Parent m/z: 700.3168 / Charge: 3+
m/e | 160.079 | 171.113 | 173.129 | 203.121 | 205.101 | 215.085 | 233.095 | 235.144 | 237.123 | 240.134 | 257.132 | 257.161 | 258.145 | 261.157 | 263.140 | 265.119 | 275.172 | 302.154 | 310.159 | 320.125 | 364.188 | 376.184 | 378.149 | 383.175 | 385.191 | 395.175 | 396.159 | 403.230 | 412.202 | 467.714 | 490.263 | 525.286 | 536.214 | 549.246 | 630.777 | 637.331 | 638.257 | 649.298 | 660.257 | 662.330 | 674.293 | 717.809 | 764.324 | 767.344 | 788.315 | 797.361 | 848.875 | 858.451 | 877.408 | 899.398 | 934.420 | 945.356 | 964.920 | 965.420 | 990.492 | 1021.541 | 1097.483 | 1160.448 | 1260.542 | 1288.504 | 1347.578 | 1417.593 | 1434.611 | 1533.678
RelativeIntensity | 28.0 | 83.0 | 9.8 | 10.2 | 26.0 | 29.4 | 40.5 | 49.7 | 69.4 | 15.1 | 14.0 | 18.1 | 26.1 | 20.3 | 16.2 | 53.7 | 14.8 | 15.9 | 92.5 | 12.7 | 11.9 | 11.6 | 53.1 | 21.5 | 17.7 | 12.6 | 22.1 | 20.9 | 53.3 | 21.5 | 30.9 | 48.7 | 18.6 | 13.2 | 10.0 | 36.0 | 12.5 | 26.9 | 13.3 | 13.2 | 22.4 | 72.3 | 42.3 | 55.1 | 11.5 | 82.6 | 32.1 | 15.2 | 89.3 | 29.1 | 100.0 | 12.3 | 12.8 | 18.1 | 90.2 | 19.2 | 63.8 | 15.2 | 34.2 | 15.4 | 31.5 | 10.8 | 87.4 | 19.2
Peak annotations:
934.420  y8
1434.611  y12
171.113  b2
797.361  y7
717.809  y12²⁺
237.123  y5-NH3²⁺
1097.483  y9
767.344  y13²⁺
265.119  int. TY
378.149  int. MTY-H2O
235.144  int. YV-CO
233.095  int. MT
637.331  y6
1260.542  y10
1347.578  y11
490.263  y5
215.085  int. MT-H2O
899.398  y15²⁺
258.145  y2-NH3
205.101  int. MT-CO
674.293  y11²⁺
396.159  int. MTY
467.714  y8²⁺
403.230  y4
1533.678  y13
257.161  y2-H2O
965.420  y16²⁺ isotope
385.191  b4-H2O
263.140  int. YV
302.154  b3
275.172  y2
549.246  y9²⁺
964.920  y16²⁺
364.188  int. TYV
1417.593  y12-NH3
630.777  y10²⁺
Best hit: AVMTYVSSYYHC(cam)FSGAQK, 0.99
Modified residues: carbamidomethylation on C12
Calculated monoisotopic mass: 2097.9288 Da
Cleavages seen: 13 of 17
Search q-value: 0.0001
Residues whose order the peaks leave open: A1-V2, T4-Y5, G15-A16, Q17-K18

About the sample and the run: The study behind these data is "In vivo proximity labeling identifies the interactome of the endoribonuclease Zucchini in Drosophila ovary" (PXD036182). This one is from Drosophila melanogaster. The sample: material: ovary; genotype: transgenic Zucchini-TurboID; treatment: bait: Zucchini-TurboID; extract: streptavidin-enriched biotinylated peptides. Enzyme: trypsin. Acquisition details: instrument Orbitrap Eclipse, fragmentation HCD.